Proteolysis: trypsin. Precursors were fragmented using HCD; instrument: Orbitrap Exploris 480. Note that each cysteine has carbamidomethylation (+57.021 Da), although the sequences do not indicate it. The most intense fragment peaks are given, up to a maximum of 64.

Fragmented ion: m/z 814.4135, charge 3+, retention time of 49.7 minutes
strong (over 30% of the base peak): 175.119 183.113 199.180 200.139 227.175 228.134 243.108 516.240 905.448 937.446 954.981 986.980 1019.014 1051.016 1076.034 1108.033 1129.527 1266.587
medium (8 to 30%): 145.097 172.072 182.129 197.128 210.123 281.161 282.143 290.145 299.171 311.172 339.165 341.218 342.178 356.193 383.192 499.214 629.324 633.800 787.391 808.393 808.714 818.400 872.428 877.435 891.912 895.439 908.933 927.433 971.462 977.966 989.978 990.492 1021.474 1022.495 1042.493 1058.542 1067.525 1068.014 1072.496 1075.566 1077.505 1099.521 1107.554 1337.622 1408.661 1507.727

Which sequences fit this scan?
#1 LLNGAVGGSRPVTAEM[Oxidation]GWLPEDR [99%]

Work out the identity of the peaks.
175.12 = y1, 290.15 = y2, 516.24 = y4, 629.32 = y5, 872.43 = y7, 908.93 = y16++, 937.45 = y17++, 986.98 = y18++, 1022.50 = y19++, 1051.02 = y20++, 1108.03 = y21++, 227.18 = b2, 341.22 = b3, 499.21 = y4-NH3, 905.45 = y17-CH4SO++, 977.97 = y18-H2O++, 1019.01 = y20-CH4SO++, 1042.49 = y20-NH3++, 1076.03 = y21-CH4SO++, 1099.52 = y21-NH3++, 954.98 = b19-NH3++, 199.18 = a2, 172.07 = internal-NG, 197.13 = internal-PV, 243.11 = internal-NGA, 342.18 = internal-NGAV, 356.19 = internal-LNGA
Likely co-fragmented peptide: QVATSTAM[Oxidation]GAVAAHSAYNYLNER, charge 3, m/z 814.39; its peaks: 228.13 = b2, 299.17 = b3, 808.39 = y6, 971.46 = y7, 1129.53 = y9, 1266.59 = y10, 1337.62 = y11, 1408.66 = y12, 1507.73 = y13